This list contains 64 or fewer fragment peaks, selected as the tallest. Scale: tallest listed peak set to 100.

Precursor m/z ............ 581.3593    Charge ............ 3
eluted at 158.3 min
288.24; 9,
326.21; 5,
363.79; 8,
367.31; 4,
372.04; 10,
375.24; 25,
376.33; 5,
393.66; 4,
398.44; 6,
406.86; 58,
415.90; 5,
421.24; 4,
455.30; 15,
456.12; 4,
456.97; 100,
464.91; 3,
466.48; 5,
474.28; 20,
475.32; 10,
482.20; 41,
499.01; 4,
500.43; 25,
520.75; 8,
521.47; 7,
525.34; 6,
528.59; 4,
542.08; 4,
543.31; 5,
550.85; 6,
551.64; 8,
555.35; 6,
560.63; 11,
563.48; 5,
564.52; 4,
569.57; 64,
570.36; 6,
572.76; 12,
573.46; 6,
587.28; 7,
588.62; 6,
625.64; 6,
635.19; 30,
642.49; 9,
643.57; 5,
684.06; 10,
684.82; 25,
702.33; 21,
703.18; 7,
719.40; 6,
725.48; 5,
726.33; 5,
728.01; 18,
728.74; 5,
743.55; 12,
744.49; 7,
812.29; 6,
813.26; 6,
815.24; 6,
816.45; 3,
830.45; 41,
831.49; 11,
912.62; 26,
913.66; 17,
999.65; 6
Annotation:
ion	m/z
y2	288.24
y3	375.24
y3 isotope	376.33
b7-18^2+	455.30
y8^2+	456.97
y4	474.28
y9^2+	500.43
b8^2+	520.75
b3-18	525.34
b3	543.31
y10^2+	550.85
b9-18^2+	569.57
b10^2+	635.19
b4	642.49
b11^2+	684.82
y6	702.33
y6 isotope	703.18
b5-18	725.48
b12^2+	728.01
b5	743.55
b5 isotope	744.49
b6	830.45
b6 isotope	831.49
y8	912.62
y8 isotope	913.66
y9	999.65
Shortlist:
#1 [TMT6plex]-ILSVTSPLDLVSLR | 0.99
Formula: C76[13C]4H141N18[15N]O23
Precursor mass error: +0.5 ppm
Bond coverage: 8 of 13
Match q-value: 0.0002
Organism: Paratrimastix pyriformis
Precursor neutral mass: 1741.056 Da

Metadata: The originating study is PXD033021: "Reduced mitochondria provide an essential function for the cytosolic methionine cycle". Sample: Paratrimastix pyriformis. The peptides result from digestion with trypsin. Acquisition: CID on Orbitrap Fusion. Fragment m/z values are accurate only to about 0.5.